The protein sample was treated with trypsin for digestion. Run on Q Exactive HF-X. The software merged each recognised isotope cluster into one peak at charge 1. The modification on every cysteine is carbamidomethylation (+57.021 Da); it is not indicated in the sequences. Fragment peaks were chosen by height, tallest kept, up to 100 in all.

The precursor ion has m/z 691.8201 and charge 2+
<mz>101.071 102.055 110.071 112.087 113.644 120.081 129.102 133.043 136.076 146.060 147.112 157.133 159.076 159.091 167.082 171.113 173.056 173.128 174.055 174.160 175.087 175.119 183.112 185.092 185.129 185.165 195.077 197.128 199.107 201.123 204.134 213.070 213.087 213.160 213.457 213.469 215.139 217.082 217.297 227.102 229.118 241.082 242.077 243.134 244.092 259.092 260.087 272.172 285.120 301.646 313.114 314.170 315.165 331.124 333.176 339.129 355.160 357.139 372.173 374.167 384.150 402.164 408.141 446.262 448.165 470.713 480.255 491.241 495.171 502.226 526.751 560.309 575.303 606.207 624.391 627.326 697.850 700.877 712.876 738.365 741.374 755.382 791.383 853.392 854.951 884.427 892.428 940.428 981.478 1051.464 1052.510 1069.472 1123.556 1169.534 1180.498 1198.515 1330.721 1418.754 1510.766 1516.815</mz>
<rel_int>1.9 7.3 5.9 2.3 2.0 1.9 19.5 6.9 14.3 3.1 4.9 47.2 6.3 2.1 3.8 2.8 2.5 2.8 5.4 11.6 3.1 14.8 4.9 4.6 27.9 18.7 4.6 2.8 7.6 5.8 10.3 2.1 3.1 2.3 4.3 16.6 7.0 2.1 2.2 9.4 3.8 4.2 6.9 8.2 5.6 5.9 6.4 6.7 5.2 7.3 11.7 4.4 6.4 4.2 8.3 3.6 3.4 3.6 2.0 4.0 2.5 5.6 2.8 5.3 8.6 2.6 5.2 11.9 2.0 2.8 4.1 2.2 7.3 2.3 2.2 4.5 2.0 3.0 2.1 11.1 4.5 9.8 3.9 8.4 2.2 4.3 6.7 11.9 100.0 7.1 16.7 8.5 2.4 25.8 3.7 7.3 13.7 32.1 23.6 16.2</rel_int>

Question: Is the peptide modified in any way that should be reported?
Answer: None to report.

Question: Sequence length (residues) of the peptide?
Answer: The peptide has 13 residues.

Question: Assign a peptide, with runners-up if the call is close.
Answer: {"GDSAAPEQFYAAR": "high"}

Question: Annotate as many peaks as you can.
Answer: 101.07 is immonium Q, 102.06 is immonium E, 112.09 is immonium R-NH3, 120.08 is immonium F, 136.08 is immonium Y, 173.06 is b2, 175.12 is y1, 242.08 is b3-H2O, 260.09 is b3, 313.11 is b4-H2O, 331.12 is b4, 355.16 is int PEQ, 374.17 is a5, 384.15 is b5-H2O, 402.16 is b5, 480.26 is y4, 491.24 is y8++, 502.23 is int PEQF, 627.33 is y5, 738.37 is y6-NH3, 755.38 is y6, 884.43 is y7, 981.48 is y8, 1052.51 is y9, 1123.56 is y10

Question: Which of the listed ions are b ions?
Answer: b2, b3, b4 and b5.